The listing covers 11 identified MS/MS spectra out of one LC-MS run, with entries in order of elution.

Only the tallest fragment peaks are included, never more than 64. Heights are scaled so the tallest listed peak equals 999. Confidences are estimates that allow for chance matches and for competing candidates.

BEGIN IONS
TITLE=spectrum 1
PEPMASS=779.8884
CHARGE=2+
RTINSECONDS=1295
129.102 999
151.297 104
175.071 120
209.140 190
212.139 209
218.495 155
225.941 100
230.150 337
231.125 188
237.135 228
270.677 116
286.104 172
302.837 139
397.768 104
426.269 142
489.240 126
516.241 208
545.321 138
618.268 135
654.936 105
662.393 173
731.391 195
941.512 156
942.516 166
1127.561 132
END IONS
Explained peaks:
y5: 516.241
y9: 941.512
y11 +GE: 1127.561
b5: 489.240
b6 +E: 618.268
b3-H2O: 286.104
a2: 175.071
PVTK internal: 426.269
PVTKHV internal: 662.393
y9 M+1: 942.516
Possible identities:
1. DSTKGEPVTKHVSSS, probable
Error: -0.8 ppm | Share of listed intensity explained: 32% | Bonds covered: 4 of 14 | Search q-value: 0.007 | Source protein: DUF895 domain membrane protein (NFIA_096820, A1DB20) | Location: 496-510

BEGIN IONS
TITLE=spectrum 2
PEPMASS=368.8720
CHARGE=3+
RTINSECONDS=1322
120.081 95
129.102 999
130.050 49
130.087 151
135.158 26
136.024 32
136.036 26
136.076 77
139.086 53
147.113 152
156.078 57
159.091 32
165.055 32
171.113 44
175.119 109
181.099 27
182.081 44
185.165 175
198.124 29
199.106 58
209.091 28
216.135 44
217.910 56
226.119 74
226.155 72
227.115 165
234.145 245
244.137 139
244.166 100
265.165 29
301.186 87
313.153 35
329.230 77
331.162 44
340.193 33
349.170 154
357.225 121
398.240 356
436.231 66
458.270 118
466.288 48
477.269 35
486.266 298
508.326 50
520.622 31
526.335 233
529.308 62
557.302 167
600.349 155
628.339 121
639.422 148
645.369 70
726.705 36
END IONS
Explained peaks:
y1 +K: 147.113
y2 +S: 234.145
y3 +D: 349.170
y4 +K: 477.269
b2 +SR: 244.137
b3 +L: 357.225
b4 +E: 486.266
b5 +A: 557.302
b6 +A: 628.339
b8 2+ +KD: 436.231
y1-H2O: 129.102
y1-NH3: 130.087
y2-H2O: 216.135
y3-H2O: 331.162
b2-NH3: 227.115
b3-NH3: 340.193
a3: 329.230
a4: 458.270
a5: 529.308
a6: 600.349
Possible identities:
1. SRLEAAKDSK, secure
Error: +0.6 ppm | Share of listed intensity explained: 58% | Bonds covered: 8 of 9 | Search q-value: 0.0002

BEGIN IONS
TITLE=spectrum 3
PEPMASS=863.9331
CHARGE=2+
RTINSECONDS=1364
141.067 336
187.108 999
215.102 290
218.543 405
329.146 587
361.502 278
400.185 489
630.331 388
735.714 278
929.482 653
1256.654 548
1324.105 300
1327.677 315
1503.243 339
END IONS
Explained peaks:
y6: 630.331
y9 +GNK: 929.482
y13: 1256.654
y14 +A: 1327.677
b2 +DV: 215.102
b3 +N: 329.146
b4 +A: 400.185
a2: 187.108
Possible identities:
1. DVNAAGNGVGNKGNANVR, probable
Error: +0.6 ppm | Share of listed intensity explained: 69% | Bonds covered: 6 of 17 | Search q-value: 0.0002

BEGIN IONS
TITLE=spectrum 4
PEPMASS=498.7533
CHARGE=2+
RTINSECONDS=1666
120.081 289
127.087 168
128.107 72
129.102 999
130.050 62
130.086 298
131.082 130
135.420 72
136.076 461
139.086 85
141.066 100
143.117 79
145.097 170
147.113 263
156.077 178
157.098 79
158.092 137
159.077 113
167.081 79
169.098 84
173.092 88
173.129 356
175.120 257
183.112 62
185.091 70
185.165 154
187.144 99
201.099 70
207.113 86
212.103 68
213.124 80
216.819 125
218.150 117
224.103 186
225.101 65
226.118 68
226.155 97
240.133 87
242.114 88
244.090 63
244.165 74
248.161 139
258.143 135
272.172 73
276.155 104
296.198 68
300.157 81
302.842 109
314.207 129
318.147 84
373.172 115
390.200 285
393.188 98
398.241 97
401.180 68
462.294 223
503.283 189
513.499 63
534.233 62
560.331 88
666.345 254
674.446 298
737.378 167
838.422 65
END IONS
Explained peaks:
y1 +K: 147.113
y2 +E: 276.155
y3 +N: 390.200
y4 +L: 503.283
y5 +Y: 666.345
y6 +A: 737.378
y7 +T: 838.422
b2 +GT: 159.077
y1-H2O: 129.102
y1-NH3: 130.086
y2-H2O: 258.143
y3-NH3: 373.172
b2-H2O: 141.066
b3-H2O: 242.114
a2: 131.082
imm(Y): 136.076
Possible identities:
1. GTTAYLNEK, secure
Error: -0.3 ppm | Share of listed intensity explained: 41% | Bonds covered: 7 of 8 | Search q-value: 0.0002

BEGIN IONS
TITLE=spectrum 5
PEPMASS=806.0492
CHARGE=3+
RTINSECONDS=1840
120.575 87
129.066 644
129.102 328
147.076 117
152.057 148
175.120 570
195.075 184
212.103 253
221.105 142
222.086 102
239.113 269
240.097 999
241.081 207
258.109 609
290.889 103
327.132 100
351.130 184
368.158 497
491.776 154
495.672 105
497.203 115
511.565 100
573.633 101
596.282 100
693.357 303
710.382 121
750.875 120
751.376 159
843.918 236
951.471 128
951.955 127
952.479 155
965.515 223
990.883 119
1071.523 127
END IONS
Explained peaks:
y1 +R: 175.120
y9 2+: 491.776
y14 2+: 693.357
y15 2+ +D: 750.875
y17 2+ +SV: 843.918
y19 2+ +SQ: 951.471
b2 +EQ: 258.109
y9-NH3: 965.515
b2-H2O: 240.097
b2-NH3: 241.081
b3-H2O: 368.158
b4-H2O: 497.203
y15 2+ M+1: 751.376
Possible identities:
1. EQQESQSVDASGSTPASPAIRDR, probable
Error: -0.2 ppm | Share of listed intensity explained: 54% | Bonds covered: 7 of 22 | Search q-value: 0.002

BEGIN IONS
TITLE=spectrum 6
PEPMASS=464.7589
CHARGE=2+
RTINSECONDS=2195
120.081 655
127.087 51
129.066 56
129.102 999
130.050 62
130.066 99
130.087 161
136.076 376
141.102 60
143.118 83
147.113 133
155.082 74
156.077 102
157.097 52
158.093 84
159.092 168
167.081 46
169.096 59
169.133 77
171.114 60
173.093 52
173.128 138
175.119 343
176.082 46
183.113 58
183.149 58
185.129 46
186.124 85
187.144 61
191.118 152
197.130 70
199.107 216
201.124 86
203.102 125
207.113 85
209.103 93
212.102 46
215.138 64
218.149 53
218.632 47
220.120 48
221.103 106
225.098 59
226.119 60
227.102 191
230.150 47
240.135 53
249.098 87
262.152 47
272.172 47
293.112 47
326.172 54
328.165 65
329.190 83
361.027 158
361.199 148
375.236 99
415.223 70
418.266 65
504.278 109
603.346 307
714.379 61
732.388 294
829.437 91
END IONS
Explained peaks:
y1 +R: 175.119
y2 +S: 262.152
y3 +L: 375.236
y4 +E: 504.278
y5 +V: 603.346
y6 +E: 732.388
y7 +P: 829.437
y7 2+: 415.223
b2 +VP: 197.130
b3 +E: 326.172
y1-NH3: 158.093
y6-H2O: 714.379
a2: 169.133
Possible identities:
1. VPEVELSR, secure
Error: +0.8 ppm | Share of listed intensity explained: 22% | Bonds covered: 7 of 7 | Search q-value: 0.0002

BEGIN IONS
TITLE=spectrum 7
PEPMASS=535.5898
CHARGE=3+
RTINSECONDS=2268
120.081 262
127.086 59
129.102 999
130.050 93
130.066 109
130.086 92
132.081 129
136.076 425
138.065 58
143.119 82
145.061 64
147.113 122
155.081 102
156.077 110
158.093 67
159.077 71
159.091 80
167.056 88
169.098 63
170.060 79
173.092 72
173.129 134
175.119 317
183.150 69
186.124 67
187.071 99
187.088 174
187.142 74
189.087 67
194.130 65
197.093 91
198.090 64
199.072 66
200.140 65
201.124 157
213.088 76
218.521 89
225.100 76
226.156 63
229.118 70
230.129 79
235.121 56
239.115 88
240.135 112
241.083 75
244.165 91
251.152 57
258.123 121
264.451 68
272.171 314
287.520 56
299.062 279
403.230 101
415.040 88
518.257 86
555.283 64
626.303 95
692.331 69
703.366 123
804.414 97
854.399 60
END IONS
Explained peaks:
y1 +R: 175.119
y3 +VE: 403.230
y4 +D: 518.257
y6 +GK: 703.366
y7 +T: 804.414
b2 +AW: 258.123
y1-NH3: 158.093
a2: 230.129
imm(W): 159.091
Possible identities:
1. AWVEEDATGKDVER, probable
Error: -0.2 ppm | Share of listed intensity explained: 15% | Bonds covered: 6 of 13 | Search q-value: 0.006

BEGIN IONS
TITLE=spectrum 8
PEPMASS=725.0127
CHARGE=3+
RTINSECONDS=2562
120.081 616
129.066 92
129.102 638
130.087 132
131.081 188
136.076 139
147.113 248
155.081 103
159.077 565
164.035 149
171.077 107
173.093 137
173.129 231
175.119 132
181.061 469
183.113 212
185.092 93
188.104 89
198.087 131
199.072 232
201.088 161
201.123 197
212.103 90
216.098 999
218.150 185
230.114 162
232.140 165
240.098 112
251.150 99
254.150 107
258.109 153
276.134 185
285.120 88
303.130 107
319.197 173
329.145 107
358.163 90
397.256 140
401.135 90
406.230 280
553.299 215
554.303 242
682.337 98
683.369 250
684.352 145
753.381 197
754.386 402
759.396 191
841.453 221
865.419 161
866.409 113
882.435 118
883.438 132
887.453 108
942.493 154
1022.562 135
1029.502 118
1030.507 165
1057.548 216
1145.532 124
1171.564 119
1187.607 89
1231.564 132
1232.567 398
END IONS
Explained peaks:
y1 +K: 147.113
y3 +HL: 397.256
y8: 841.453
y9 +T: 942.493
y11 +ND: 1171.564
b2 +TG: 159.077
b3 +A: 230.114
y1-H2O: 129.102
y1-NH3: 130.087
b3-H2O: 212.103
a2: 131.081
Possible identities:
1. TGASSIEDLQNDTSASAQHLK, probable
Error: -6.1 ppm | Share of listed intensity explained: 21% | Bonds covered: 7 of 20 | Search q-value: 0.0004

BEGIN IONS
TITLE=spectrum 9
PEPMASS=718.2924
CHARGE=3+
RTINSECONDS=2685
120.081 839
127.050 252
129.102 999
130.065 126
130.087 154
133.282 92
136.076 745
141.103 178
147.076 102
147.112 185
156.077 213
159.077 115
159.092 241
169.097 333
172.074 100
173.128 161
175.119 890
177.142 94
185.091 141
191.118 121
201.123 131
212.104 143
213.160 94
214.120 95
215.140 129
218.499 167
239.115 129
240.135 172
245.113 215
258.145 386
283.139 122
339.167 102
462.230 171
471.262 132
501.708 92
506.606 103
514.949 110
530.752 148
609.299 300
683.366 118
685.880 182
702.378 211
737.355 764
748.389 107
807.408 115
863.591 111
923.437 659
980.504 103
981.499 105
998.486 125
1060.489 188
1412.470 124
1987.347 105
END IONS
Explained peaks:
y1 +R: 175.119
y4 +TAD: 462.230
y5 +F: 609.299
y7 +GA: 737.355
y8 +W: 923.437
y9 +H: 1060.489
y9 2+: 530.752
imm(F): 120.081
imm(W): 159.092
Possible identities:
1. GDNGEM(+15.99)QDETHWGAFTADR, probable
Error: +0.1 ppm | Share of listed intensity explained: 35% | Bonds covered: 6 of 18 | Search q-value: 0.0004

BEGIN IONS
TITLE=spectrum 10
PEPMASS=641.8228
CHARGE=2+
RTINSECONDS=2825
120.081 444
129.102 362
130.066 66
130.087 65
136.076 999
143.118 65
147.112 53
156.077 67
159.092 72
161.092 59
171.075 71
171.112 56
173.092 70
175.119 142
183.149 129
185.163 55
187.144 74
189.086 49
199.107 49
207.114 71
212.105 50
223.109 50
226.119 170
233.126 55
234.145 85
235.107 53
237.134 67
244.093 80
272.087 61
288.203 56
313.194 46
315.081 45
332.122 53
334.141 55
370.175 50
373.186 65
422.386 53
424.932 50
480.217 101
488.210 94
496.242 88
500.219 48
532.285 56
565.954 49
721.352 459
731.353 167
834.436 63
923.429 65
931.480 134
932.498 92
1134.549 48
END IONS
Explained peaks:
y1 +K: 147.112
y2 +S: 234.145
y4 +FD: 496.242
y6 +PQ: 721.352
y7 +L: 834.436
y8 +P: 931.480
b2 +TS: 189.086
y1-H2O: 129.102
y1-NH3: 130.087
b2-H2O: 171.075
b3-H2O: 334.141
a2: 161.092
PQ internal: 226.119
PQF internal: 373.186
PQFD internal: 488.210
imm(F): 120.081
imm(Y): 136.076
Possible identities:
1. TSYPLPQFDSK, probable
Error: +5.4 ppm | Share of listed intensity explained: 59% | Bonds covered: 7 of 10 | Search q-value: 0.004

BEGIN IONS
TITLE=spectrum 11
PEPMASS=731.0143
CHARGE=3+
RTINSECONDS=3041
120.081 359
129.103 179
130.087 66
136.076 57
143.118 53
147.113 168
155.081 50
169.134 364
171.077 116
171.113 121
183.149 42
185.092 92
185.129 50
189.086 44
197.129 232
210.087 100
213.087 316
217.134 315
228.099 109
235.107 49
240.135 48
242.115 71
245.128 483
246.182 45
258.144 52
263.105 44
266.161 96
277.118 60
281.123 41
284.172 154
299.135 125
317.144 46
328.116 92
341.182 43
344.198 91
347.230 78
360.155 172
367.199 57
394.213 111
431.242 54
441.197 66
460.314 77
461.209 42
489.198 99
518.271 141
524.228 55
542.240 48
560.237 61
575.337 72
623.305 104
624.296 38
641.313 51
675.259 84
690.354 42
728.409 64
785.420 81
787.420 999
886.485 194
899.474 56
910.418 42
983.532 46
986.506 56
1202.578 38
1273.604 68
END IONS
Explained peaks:
y1 +K: 147.113
y2 +H: 284.172
y3 +F: 431.242
y4 +S: 518.271
y6 +PI: 728.409
y8 +NG: 899.474
y9 +S: 986.506
y11 +DT: 1202.578
b2 +LG: 171.113
b3 +S: 258.144
y1-H2O: 129.103
y1-NH3: 130.087
y2-H2O: 266.161
b3-H2O: 240.135
b4-H2O: 341.182
b7-H2O: 624.296
a2: 143.118
GSTA internal: 317.144
PDF internal: 360.155
PDFE internal: 489.198
PDFEA internal: 560.237
PDFEAD internal: 675.259
imm(F): 120.081
Possible identities:
1. LGSTAPDFEADTSNGPISFHK, secure
Error: -0.8 ppm | Share of listed intensity explained: 30% | Bonds covered: 10 of 20 | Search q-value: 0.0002

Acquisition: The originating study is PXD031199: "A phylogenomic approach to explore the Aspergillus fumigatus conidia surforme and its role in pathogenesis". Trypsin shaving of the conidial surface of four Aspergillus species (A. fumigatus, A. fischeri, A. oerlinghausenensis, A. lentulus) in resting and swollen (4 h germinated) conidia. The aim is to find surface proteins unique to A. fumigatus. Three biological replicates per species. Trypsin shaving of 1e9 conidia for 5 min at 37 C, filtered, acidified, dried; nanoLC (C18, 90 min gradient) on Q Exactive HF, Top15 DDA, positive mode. Cleaved with trypsin. MS/MS acquired on Q Exactive HF.